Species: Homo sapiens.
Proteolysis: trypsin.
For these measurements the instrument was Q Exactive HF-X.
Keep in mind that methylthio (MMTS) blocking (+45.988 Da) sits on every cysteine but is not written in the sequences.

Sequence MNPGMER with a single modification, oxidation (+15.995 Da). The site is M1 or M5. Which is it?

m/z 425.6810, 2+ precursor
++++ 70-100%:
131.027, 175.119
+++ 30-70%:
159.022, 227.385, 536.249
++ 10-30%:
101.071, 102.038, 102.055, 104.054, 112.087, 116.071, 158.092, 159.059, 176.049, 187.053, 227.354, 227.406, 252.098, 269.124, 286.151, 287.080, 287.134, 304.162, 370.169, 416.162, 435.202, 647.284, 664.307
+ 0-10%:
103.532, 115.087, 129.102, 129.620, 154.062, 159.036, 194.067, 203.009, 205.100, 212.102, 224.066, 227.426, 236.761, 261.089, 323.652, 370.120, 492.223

The modification must be on M1, not on M5, to fit b4 at 416.162, y3 at 435.202 and y4 at 492.223. M[Oxidation]NPGMER, modified at M1.

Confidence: good
Ion assignments:
ion	m/z
y1	175.119
y3	435.202
y1-NH3	158.092
int(NPG)	269.124
M immonium	104.054
y2-NH3	287.134
y2	304.162
b4	416.162
E immonium	102.055
y2-H2O	286.151
R-NH3 immonium	112.087
y4	492.223